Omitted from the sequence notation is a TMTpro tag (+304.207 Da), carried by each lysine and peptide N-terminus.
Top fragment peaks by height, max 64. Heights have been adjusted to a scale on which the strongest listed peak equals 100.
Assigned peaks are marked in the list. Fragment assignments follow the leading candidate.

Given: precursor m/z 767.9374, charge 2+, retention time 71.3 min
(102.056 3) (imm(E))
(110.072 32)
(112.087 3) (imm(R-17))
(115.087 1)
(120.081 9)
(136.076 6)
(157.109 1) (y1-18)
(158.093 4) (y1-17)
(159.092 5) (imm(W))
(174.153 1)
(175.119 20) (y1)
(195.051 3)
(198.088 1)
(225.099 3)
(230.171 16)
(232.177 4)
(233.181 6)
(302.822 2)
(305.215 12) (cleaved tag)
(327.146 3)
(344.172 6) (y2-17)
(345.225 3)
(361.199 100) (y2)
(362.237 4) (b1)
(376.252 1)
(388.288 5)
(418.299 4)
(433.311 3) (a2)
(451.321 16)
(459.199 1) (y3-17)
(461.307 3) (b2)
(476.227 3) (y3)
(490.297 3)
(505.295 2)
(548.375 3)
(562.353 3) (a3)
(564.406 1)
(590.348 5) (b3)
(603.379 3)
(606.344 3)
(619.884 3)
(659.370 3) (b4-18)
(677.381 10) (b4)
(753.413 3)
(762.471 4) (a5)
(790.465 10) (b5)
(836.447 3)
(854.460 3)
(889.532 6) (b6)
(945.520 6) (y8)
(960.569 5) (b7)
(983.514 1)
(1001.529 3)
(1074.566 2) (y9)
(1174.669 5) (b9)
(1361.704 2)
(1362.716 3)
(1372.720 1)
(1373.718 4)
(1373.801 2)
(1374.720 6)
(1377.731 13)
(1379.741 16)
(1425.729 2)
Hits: {"GVESIVAVDWR": 0.99}
Elemental formula: C63[13C]7H112N16[15N]2O20; Monoisotopic mass: 1533.8476 Da; Error: +8.2 ppm; Matched intensity: 54%; Backbone bonds with an ion: 10 of 10; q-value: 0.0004; Source protein: Eukaryotic translation initiation factor 2D (Eif2d, Q61211); Protein positions: 325-335; Protein's organism: Mus musculus; Measured neutral mass: 1533.860 Da; Order taken from the database: none

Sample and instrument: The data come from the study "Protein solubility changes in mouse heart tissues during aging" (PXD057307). The biological material was derived from Mus musculus. Experimental condition: material: heart tissue; fraction: 40. Peptides were generated by digestion with trypsin. The fragmentation method was HCD, and the measurements were made on Q Exactive HF.